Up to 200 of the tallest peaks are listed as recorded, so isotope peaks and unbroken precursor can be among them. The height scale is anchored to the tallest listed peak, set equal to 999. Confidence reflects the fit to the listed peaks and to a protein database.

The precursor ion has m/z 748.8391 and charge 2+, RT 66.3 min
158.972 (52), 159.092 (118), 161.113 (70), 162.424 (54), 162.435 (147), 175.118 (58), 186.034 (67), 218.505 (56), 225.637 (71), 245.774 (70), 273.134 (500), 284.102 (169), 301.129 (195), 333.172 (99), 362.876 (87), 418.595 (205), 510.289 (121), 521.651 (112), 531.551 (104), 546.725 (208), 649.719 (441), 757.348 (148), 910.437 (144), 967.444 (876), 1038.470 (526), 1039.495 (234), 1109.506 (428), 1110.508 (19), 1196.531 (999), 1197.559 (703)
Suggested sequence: NWSAAGSAFC(cam)QAAR
Assignment confidence: 0.90
Modified residues: carbamidomethylation on C10; Monoisotopic mass: 1495.6626 Da; Precursor error: +0.7 ppm; Matched intensity: 57%; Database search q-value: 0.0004; Measured neutral mass: 1495.664 Da
Peak assignments:
- y1, 175.118
- y8, 910.437
- y9, 967.444
- y10, 1038.470
- y11, 1109.506
- y12, 1196.531
- b2, 301.129
- b2-NH3, 284.102
- a2, 273.134
- Imm-W, 159.092
- y11 iso1, 1110.508

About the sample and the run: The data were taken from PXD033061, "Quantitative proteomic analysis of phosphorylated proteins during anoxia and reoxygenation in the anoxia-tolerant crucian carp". The sample was obtained from Carassius carassius. The sample: material: brain; extract: phosphopeptides (TiO2 enrichment). Digestion: trypsin. Instrument: Q Exactive.